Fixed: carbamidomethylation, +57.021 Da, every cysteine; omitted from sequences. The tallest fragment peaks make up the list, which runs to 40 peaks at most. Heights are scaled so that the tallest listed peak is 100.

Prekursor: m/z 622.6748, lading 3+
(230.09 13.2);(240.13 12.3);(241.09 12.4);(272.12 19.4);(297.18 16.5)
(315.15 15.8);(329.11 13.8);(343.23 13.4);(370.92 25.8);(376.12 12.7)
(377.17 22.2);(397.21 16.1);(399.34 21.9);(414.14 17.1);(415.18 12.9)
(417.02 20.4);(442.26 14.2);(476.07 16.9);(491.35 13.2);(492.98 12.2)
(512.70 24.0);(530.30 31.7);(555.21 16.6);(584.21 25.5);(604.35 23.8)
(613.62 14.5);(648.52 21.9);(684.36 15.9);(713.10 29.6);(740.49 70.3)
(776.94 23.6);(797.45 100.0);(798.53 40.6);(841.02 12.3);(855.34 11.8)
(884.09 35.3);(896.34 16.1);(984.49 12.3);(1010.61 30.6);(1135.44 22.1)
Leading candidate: VGN(deam)GLEEGVNVGPIINKR
Confidence in the match: 80%
Runners-up: none close
Neutral mass: 1865.003 Da
Peak labels: 272.12: b3; 329.11: b4; 370.92: y6 2+ or y10 3+; 442.26: b5; 530.30: y4; 648.52: y12 2+; 713.10: y13 2+; 740.49: y6; 797.45: y7; 798.53: y7 M+1; 855.34: y16 2+; 884.09: y17 2+; 1010.61: y9

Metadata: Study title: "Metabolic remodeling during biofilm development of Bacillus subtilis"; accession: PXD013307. The sample derives from Bacillus subtilis subsp. subtilis NCIB 3610 = ATCC 6051 = DSM 10. Sample conditions: strain: NCIB 3610; material: pellicle biofilm cells; time: 32 h. The digestion used trypsin. Fragment ions were generated by HCD. Expect fragment mass errors of up to 0.5 m/z.